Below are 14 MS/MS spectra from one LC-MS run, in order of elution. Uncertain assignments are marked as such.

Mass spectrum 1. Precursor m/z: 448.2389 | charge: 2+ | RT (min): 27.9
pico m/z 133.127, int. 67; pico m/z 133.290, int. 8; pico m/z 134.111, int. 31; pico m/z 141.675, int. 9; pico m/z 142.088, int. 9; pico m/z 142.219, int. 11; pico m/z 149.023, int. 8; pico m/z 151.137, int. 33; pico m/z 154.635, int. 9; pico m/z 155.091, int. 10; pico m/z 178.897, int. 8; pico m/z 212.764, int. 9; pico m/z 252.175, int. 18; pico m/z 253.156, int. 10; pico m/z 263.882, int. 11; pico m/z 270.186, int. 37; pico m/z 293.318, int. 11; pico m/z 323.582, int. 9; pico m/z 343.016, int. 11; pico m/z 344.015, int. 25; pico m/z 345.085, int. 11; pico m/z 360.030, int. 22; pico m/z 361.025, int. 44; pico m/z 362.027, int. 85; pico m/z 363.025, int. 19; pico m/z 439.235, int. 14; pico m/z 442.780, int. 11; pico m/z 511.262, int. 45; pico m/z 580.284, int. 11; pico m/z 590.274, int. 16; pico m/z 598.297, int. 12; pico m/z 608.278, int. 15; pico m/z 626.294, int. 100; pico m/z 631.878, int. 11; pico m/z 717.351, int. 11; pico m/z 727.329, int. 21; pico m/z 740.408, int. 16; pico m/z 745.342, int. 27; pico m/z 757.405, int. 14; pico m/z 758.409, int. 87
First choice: HK[Label:2H(4)]DGSSEK[Label:2H(4)] (99%)
Ion assignments:
- y1-H2O, 133.127
- y1-NH3, 134.111
- y1, 151.137
- b2-H2O, 252.175
- b2-NH3, 253.156
- b2, 270.186
- parent-H2O 2+, 439.235
- y5, 511.262
- b6-H2O, 598.297
- y6-H2O, 608.278
- y6, 626.294
- b7-H2O, 727.329
- y7-H2O, 740.408
- b7, 745.342
- y7, 758.409

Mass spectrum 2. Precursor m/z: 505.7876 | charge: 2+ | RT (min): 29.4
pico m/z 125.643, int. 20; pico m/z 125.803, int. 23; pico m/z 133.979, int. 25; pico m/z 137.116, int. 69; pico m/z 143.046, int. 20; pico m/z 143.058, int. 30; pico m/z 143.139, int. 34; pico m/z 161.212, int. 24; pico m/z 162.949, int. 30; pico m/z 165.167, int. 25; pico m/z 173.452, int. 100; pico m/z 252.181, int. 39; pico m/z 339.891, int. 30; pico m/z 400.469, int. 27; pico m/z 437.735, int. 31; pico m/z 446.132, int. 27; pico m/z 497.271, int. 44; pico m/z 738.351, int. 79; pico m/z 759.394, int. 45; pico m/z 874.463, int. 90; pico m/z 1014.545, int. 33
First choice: K[Label:13C(6)15N(2)]K[Label:13C(6)15N(2)]EENNPK[Label:13C(6)15N(2)] (75%); else something else (25%)
Ion assignments:
- y1-H2O, 137.116
- y2, 252.181
- y7 2+, 437.735
- parent-NH3 2+, 497.271
- y6, 738.351
- b6, 759.394
- y7, 874.463

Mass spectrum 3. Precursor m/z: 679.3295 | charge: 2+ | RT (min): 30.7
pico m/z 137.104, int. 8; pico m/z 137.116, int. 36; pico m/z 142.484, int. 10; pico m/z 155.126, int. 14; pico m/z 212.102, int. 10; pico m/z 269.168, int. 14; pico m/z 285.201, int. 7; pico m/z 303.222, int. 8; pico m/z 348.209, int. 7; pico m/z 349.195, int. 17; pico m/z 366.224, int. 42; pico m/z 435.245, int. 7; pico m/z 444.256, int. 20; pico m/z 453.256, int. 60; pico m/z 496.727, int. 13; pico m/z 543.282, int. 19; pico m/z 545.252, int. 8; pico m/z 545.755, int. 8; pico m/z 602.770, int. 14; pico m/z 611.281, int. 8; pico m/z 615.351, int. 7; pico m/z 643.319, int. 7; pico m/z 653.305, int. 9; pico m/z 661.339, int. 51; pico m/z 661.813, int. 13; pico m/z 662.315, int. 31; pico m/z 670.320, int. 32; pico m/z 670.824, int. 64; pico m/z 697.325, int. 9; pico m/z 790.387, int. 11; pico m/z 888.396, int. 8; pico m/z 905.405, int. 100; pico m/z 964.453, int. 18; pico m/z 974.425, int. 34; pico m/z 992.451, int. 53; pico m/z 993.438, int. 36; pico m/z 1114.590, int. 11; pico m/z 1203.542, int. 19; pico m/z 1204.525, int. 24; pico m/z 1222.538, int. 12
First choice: K[Label:13C(6)15N(2)]R[Label:13C(6)15N(4)]NEDEDSPNK[Label:13C(6)15N(2)] (99%)
Ion assignments:
- y1-H2O, 137.116
- y1, 155.126
- int. PN, 212.102
- y2, 269.168
- b2, 303.222
- y3-NH3, 349.195
- y3, 366.224
- y4-H2O, 435.245
- y4, 453.256
- b8 2+, 496.727
- b9 2+, 545.252
- b9 2+ M+1, 545.755
- y10-NH3 2+, 602.770
- y10 2+, 611.281
- b5-H2O, 643.319
- b5, 661.339
- parent-H2O 2+, 670.320
- parent-NH3 2+, 670.824
- y6, 697.325
- b6, 790.387
- b7-NH3, 888.396
- b7, 905.405
- a8, 964.453
- b8-H2O, 974.425
- b8, 992.451
- b10, 1203.542
- y10-NH3, 1204.525

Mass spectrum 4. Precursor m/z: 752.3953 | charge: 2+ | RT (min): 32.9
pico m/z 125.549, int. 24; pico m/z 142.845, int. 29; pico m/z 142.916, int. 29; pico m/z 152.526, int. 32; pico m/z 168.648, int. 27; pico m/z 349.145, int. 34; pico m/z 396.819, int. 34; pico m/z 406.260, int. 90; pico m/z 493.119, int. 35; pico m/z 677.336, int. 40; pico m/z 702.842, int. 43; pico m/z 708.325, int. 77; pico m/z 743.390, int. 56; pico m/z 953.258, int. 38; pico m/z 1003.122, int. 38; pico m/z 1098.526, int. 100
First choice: AR[Label:13C(6)]EETDK[Label:2H(4)]EEPASK[Label:2H(4)] (65%); else something else (35%)
Ion assignments:
- y4, 406.260
- b12 2+, 677.336
- b6, 708.325
- parent-H2O 2+, 743.390
- b9, 1098.526

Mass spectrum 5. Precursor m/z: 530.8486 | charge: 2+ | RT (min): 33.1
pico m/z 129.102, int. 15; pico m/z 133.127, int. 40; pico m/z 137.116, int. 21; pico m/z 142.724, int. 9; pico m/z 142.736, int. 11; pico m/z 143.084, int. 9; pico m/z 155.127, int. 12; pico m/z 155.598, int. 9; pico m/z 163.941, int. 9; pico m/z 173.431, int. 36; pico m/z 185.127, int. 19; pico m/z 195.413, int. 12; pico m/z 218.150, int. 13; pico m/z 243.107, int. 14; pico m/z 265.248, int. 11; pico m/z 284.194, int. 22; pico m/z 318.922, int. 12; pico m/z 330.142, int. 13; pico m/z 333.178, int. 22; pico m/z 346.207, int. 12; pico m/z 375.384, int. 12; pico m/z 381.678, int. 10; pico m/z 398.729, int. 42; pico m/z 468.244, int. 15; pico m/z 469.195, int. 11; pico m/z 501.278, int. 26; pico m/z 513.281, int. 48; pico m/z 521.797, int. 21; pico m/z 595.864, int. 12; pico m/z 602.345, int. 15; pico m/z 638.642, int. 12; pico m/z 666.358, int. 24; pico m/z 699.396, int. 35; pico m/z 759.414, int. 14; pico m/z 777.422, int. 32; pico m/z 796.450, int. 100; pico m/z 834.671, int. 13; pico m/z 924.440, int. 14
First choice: K[Label:2H(4)]K[Label:2H(4)]PPPAPEGK[Label:2H(4)] (55%); else something else (45%)
Ion assignments:
- y1-H2O, 133.127
- b2, 265.248
- y8 2+, 398.729
- y6, 602.345
- y7, 699.396
- y8, 796.450

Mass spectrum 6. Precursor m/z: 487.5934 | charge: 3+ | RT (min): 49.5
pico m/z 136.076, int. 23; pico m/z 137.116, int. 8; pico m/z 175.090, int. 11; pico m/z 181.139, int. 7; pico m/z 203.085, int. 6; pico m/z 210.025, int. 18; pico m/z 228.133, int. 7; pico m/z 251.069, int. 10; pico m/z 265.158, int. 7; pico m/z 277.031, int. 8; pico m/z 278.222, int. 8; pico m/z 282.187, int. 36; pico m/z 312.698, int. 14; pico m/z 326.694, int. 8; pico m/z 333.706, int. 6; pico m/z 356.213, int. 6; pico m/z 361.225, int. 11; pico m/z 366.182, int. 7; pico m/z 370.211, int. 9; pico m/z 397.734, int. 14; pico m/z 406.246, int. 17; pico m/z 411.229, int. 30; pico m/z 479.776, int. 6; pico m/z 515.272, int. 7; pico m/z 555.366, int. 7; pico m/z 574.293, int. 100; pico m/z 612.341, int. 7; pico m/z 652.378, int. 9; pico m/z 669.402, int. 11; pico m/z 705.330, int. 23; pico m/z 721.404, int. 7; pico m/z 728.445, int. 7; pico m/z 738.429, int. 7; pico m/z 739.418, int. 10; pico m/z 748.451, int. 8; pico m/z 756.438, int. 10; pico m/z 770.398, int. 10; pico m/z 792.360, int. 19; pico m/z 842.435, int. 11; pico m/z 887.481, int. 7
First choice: K[Label:2H(4)]R[Label:13C(6)]PYNSMYETR[Label:13C(6)] (99%)
Ion assignments:
- immonium Y, 136.076
- y1, 181.139
- y2-NH3, 265.158
- b2-NH3, 278.222
- y2, 282.187
- b5-NH3 2+, 326.694
- b6-NH3 2+, 370.211
- y3, 411.229
- b4, 555.366
- y4, 574.293
- b5-NH3, 652.378
- b5, 669.402
- y5, 705.330
- a6, 728.445
- b6-H2O, 738.429
- b6-NH3, 739.418
- b6, 756.438
- y6, 792.360
- b7, 887.481

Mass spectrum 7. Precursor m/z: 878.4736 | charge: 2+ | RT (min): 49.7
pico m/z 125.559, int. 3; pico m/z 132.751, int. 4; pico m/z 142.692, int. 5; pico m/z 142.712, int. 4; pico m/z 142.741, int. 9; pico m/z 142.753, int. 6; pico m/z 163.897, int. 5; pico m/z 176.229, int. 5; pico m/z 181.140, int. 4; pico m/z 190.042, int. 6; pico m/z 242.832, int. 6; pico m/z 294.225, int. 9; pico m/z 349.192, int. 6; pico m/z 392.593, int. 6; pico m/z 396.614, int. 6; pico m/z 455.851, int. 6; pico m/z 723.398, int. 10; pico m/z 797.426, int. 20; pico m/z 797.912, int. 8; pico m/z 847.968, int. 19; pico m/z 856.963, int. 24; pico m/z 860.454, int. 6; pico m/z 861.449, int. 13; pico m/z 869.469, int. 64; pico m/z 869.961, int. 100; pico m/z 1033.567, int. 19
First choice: R[Label:13C(6)]GER[Label:13C(6)]PDYK[Label:2H(4)]GEEELR[Label:13C(6)] (70%); else something else (30%)
Ion assignments:
- y1, 181.140
- y2, 294.225
- b3, 349.192
- b6, 723.398
- y13 2+, 797.426
- parent-H2O 2+, 869.469
- parent-NH3 2+, 869.961
- y8, 1033.567

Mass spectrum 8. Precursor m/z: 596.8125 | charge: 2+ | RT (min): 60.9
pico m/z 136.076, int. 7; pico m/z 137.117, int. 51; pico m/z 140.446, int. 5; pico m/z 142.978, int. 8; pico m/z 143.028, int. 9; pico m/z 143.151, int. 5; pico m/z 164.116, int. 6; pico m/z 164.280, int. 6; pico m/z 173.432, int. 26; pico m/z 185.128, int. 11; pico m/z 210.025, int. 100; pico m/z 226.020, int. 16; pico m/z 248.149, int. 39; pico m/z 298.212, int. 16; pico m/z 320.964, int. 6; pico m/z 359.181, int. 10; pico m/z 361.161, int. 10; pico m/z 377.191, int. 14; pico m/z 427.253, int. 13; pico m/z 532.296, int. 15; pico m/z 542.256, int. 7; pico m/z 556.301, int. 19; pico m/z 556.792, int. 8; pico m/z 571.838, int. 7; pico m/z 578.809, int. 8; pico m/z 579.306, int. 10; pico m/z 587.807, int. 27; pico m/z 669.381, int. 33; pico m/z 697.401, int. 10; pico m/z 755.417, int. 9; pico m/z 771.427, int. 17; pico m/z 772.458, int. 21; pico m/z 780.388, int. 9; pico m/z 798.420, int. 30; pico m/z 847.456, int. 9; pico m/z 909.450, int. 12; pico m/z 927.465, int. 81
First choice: EK[Label:13C(6)15N(2)]EELEEIR[Label:13C(6)15N(4)] (99%)
Ion assignments:
- y1, 185.128
- b2-H2O, 248.149
- y2, 298.212
- b3-H2O, 377.191
- y3, 427.253
- y8 2+, 532.296
- y4, 556.301
- parent-H2O 2+, 587.807
- y5, 669.381
- y6, 798.420
- y7-H2O, 909.450
- y7, 927.465

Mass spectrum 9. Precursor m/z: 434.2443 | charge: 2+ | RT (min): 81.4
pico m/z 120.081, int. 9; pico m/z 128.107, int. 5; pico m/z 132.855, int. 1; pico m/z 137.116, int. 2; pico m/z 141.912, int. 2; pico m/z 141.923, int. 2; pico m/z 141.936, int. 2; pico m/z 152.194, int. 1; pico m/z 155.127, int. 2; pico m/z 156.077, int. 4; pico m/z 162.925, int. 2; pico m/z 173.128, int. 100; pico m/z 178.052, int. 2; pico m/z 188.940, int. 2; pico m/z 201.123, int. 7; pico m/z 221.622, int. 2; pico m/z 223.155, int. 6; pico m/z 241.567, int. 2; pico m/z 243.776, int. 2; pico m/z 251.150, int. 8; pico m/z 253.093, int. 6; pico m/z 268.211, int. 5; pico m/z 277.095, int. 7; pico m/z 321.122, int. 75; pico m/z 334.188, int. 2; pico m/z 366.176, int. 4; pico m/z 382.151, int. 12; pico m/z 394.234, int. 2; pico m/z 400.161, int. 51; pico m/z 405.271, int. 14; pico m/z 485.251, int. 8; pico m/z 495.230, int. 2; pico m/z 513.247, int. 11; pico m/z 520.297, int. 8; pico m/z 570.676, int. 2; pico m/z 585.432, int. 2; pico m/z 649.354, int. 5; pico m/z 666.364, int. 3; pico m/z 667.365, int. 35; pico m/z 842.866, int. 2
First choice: SIFDHIK[Label:13C(6)15N(2)] (99%)
Ion assignments:
- immonium F, 120.081
- y1-H2O, 137.116
- y1, 155.127
- a2, 173.128
- b2, 201.123
- int. HI-CO, 223.155
- int. HI, 251.150
- int. DH, 253.093
- y2, 268.211
- y5 2+, 334.188
- int. DHI, 366.176
- int. FDH, 400.161
- y3, 405.271
- int. IFDH, 513.247
- y4, 520.297
- y5-H2O, 649.354
- y5, 667.365

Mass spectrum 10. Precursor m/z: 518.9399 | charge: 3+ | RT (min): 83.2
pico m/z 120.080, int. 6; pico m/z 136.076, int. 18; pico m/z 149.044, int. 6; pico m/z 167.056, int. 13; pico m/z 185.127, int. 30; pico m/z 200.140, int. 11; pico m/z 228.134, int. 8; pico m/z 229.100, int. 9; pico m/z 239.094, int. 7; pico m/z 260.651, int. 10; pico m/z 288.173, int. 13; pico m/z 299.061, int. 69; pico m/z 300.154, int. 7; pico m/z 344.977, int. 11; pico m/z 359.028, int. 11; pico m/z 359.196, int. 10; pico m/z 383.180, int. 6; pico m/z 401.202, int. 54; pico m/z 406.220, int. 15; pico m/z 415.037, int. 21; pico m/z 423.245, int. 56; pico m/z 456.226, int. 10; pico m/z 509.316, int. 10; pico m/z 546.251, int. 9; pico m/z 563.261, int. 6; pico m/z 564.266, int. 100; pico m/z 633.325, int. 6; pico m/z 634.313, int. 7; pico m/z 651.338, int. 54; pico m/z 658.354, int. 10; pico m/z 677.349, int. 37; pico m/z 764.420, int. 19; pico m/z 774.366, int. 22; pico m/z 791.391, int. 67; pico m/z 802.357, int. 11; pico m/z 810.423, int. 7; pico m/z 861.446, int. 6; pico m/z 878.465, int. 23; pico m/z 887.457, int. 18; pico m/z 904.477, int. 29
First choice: K[Label:13C(6)15N(2)]TGQPMINLYTDR[Label:13C(6)15N(4)] (99%)
Ion assignments:
- immonium Y, 136.076
- y1, 185.127
- int. IN-CO, 200.140
- int. IN, 228.134
- int. PM, 229.100
- b5 2+, 260.651
- y2, 300.154
- y3, 401.202
- b4-NH3, 406.220
- b4, 423.245
- int. PMIN, 456.226
- y4-H2O, 546.251
- y4, 564.266
- b6-H2O, 633.325
- b6-NH3, 634.313
- b6, 651.338
- y5, 677.349
- b7, 764.420
- y6-NH3, 774.366
- y6, 791.391
- b8-NH3, 861.446
- b8, 878.465
- y7-NH3, 887.457
- y7, 904.477

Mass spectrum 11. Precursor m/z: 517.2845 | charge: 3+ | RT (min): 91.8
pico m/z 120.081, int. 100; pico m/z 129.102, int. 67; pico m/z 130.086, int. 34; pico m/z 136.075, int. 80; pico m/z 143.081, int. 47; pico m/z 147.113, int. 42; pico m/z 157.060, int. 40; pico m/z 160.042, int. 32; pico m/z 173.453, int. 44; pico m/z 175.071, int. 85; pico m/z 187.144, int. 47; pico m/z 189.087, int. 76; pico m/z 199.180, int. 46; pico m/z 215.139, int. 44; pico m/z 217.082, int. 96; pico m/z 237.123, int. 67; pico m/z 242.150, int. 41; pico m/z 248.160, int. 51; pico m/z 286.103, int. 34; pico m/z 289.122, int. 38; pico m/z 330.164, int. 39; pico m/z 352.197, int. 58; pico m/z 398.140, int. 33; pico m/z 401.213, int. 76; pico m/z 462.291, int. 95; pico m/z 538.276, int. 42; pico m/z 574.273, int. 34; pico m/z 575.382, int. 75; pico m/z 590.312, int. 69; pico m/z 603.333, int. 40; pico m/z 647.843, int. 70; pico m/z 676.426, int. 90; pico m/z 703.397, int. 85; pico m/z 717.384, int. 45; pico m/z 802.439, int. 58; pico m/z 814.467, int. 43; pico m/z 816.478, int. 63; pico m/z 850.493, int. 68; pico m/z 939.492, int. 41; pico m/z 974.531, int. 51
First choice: AALLNQHYQVNFK[Label:2H(4)] (45%); else DTLTKGSSLSTPSKK (5%); else something else (50%)
More than one sequence is compatible with the scan.
Ion assignments under the best match:
- immonium F, 120.081
- immonium Y, 136.075
- b2, 143.081
- y10 2+, 647.843
- y6, 802.439
- y7, 939.492

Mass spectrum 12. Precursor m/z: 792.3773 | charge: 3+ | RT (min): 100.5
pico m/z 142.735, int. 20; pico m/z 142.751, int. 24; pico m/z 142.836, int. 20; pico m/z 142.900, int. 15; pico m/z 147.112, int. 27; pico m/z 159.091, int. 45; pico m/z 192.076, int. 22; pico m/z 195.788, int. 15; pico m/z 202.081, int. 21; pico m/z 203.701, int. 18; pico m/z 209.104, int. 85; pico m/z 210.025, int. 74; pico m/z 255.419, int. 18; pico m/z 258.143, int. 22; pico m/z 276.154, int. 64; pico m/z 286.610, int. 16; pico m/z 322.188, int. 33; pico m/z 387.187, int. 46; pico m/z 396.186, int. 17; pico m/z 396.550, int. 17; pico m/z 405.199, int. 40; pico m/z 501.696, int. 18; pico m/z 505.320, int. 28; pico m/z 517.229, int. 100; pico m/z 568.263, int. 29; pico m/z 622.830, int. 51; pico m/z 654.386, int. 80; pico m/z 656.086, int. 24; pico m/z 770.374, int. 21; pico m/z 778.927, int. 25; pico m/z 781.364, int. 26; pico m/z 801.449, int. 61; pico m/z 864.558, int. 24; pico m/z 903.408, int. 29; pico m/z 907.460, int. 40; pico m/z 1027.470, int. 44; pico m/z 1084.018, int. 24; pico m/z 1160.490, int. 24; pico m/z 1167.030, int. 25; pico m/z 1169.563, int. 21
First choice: AHLSENELEALEK[Label:13C(6)15N(2)]NDMEQMK[Label:13C(6)15N(2)] (30%); else something else (70%)
Ion assignments:
- b2, 209.104
- b3, 322.188
- y17 2+, 1027.470
- y18 2+, 1084.018

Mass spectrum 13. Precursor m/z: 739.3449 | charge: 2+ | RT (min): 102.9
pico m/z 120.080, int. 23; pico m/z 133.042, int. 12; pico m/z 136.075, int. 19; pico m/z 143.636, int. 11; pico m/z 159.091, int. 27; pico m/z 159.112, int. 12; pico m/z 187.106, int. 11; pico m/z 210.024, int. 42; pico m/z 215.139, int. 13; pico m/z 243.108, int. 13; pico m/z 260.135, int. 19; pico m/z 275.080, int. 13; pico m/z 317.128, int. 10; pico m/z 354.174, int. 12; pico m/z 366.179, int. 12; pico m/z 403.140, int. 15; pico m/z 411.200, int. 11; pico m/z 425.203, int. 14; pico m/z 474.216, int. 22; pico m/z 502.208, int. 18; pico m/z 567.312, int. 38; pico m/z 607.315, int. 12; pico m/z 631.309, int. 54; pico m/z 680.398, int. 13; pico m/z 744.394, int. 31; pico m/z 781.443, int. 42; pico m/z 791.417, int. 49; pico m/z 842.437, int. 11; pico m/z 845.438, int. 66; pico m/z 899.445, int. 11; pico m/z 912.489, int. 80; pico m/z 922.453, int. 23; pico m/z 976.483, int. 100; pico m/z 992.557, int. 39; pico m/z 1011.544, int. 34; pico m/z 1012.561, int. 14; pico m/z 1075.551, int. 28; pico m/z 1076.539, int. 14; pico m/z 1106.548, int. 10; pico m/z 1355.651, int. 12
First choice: AGGGC[Carbamidomethyl]VMTIGEM[Oxidation]LR[Label:13C(6)15N(4)] (90%)
Ion assignments:
- immonium C(cam), 133.042
- b4, 243.108
- int. GGC[Carbamidomethyl], 275.080
- int. GC[Carbamidomethyl]V, 317.128
- b5, 403.140
- a6, 474.216
- b6, 502.208
- y5-CH4SO, 567.312
- y5, 631.309
- y6-CH4SO, 680.398
- y6, 744.394
- y7-CH4SO, 781.443
- y7, 845.438
- y8-CH4SO, 912.489
- y8, 976.483
- y9, 1075.551

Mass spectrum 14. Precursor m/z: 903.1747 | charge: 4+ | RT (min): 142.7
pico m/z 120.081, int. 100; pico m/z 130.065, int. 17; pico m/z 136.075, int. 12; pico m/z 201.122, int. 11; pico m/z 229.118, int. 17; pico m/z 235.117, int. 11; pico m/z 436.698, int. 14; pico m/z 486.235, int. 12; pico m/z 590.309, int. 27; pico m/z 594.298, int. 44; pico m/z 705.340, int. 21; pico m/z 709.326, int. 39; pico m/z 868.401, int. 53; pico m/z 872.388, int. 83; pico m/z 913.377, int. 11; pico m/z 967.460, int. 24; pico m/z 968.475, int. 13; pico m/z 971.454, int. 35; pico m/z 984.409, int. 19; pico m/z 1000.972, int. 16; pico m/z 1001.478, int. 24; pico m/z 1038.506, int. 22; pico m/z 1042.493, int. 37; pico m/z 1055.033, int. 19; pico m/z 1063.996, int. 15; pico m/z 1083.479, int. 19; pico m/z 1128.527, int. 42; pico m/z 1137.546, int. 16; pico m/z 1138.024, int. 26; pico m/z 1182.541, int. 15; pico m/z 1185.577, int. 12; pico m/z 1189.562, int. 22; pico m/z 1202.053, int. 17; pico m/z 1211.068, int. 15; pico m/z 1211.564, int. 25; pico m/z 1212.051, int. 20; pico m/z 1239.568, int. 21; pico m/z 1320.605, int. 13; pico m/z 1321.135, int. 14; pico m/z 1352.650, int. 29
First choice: VEMEDAHTAVVGIPHGLEDWSFFAVYDGHAGSR[Label:13C(6)15N(4)] (90%)
Ion assignments:
- immonium F, 120.081
- immonium Y, 136.075
- a2, 201.122
- b2, 229.118
- int. PH, 235.117
- y8 2+, 436.698
- y9 2+, 486.235
- y6, 594.298
- y7, 709.326
- y8, 872.388
- b8, 913.377
- y9, 971.454
- b9, 984.409
- b19 2+, 1000.972
- b19 2+ M+1, 1001.478
- y10, 1042.493
- b10, 1083.479
- b21-H2O 2+, 1128.527
- b11, 1182.541
- y11, 1189.562
- b22-H2O 2+, 1202.053
- b22 2+, 1211.068
- b22 2+ M+1, 1211.564
- b12, 1239.568
- b13, 1352.650

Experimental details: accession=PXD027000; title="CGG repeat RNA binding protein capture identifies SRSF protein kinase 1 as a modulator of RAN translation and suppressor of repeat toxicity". This sample is of Homo sapiens origin. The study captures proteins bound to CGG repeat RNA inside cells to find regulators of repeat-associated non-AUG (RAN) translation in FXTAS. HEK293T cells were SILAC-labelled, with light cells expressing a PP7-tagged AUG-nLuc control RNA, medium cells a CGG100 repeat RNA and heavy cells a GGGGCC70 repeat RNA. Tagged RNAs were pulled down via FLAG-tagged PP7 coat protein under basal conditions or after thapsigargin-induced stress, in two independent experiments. Experimental condition: strain: HEK293T; material: cells; extract: FLAG pull-down of PP7-tagged RNA. Proteins were proteolysed with trypsin. Instrument: Orbitrap Fusion, HCD.